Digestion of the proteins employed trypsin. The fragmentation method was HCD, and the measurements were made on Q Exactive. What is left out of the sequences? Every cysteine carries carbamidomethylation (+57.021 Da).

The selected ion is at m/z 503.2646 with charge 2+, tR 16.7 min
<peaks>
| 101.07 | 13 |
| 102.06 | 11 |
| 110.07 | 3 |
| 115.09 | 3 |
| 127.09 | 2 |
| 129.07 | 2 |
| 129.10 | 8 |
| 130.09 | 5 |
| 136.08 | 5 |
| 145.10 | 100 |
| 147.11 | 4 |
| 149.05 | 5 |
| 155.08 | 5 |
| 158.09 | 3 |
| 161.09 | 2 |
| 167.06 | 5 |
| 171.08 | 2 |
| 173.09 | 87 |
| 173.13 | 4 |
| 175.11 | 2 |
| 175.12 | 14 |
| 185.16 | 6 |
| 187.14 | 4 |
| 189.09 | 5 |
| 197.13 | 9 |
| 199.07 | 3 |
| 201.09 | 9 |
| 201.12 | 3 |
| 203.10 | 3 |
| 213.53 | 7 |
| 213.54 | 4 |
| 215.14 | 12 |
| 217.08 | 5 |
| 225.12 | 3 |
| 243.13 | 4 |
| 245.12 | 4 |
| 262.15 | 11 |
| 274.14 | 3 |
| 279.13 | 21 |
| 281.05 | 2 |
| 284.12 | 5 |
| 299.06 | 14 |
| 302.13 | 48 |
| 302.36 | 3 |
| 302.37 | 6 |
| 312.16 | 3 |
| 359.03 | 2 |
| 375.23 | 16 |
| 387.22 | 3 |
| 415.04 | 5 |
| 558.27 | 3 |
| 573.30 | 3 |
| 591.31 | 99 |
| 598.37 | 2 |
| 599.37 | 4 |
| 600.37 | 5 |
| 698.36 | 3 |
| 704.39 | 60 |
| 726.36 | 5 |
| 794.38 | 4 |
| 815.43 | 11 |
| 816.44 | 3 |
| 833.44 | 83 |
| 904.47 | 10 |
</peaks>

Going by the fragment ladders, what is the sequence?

For the precursor at m/z 503.2646 in charge state 2+, the neutral mass is 1004.515 Da.

The y ladder begins at 19.018 (water plus a proton) and is read from the C-terminus:
y1 175.12: +156.10 = R
y2 262.15: +87.03 = S
y3 375.23: +113.08 = L/I
y5 591.31: +216.08 = a gap, perhaps D + T, or E + S
y6 704.39: +113.08 = L/I
y7 833.44: +129.05 = E
y8 904.47: +71.03 = A
The gap from the last y ion to the whole peptide (MH+) is 101.05, which corresponds to T

b ions read from the N-terminal end; the starting point is a proton (1.007):
b2 173.09: +172.08 = a gap, perhaps A + T
b3 302.13: +129.04 = E

So far the sequence reads TAEL{216.08}LSR, with masses in place of the unread parts. Read L as L or I.

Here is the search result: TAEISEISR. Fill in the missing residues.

216.08: SE, 216.075 by calculation
Whole peptide: calculated 1004.514 Da, measured 1004.515.

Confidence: near certain
Ions assigned:
| m/z | ion |
|---|---|
| 102.06 | imm E |
| 145.10 | a2 |
| 155.08 | b2-H2O |
| 158.09 | y1-NH3 |
| 173.09 | b2 |
| 173.13 | internal IS-CO |
| 175.12 | y1 |
| 189.09 | internal SE-CO |
| 199.07 | internal SE-H2O |
| 201.09 | internal AE |
| 201.12 | internal IS |
| 215.14 | internal EI-CO |
| 217.08 | internal SE |
| 225.12 | internal EI-H2O |
| 243.13 | internal EI |
| 245.12 | y2-NH3 |
| 262.15 | y2 |
| 274.14 | a3 |
| 284.12 | b3-H2O |
| 302.13 | b3 |
| 375.23 | y3 |
| 573.30 | y5-H2O |
| 591.31 | y5 |
| 704.39 | y6 |
| 815.43 | y7-H2O |
| 833.44 | y7 |
| 904.47 | y8 |